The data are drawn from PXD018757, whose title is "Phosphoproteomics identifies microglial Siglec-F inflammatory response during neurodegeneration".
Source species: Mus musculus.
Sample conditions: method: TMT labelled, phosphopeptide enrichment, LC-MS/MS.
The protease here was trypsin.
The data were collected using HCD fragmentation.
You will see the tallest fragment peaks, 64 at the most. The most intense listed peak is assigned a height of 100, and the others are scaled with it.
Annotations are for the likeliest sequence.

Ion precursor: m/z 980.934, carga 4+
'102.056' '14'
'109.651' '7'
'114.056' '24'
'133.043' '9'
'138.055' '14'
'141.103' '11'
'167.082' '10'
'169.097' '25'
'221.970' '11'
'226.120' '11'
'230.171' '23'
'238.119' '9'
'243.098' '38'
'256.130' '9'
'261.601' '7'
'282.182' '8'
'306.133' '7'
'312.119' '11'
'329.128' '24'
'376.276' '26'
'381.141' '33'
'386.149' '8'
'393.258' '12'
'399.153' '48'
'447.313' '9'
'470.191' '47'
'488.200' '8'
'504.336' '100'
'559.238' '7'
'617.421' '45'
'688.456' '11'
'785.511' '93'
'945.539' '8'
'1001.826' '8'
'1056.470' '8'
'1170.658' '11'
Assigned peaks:
mz,ion
376.28,y1
447.31,y2
504.34,y3
617.42,y4
688.46,y5
785.51,y6
393.26,y6²⁺
945.54,y7
1170.66,y10
114.06,b1
243.10,b2
488.20,b5
559.24,b6
312.12,b3-H2O
399.15,b4-H2O
470.19,b5-H2O
141.10,int. PA-CO
169.10,int. PA
226.12,int. PGA
238.12,int. PSA-H2O
256.13,int. PSA
282.18,int. PAL
329.13,int. AC[+57.0215]P
386.15,int. PGAC[+57.0215]
102.06,immonium E
133.04,immonium C(cam)
230.17,intact tag
Proposed peptides:
- [+42.0106]-AESSAATQS[+79.9663]PSVSSSSSGAEPSALGGGGGS[+79.9663]PGAC[+57.0215]PALGAK[+229.1629] | 30%
- [+42.0106]-AESSAATQS[+79.9663]PSVSSSSSGAEPS[+79.9663]ALGGGGGSPGAC[+57.0215]PALGAK[+229.1629] | 5%
- [+42.0106]-AESSAATQS[+79.9663]PSVS[+79.9663]SSSSGAEPSALGGGGGSPGAC[+57.0215]PALGAK[+229.1629] | 5%
- [+42.0106]-AESSAATQS[+79.9663]PSVSSSS[+79.9663]SGAEPSALGGGGGSPGAC[+57.0215]PALGAK[+229.1629] | 5%
Measured neutral mass: 3919.707 Da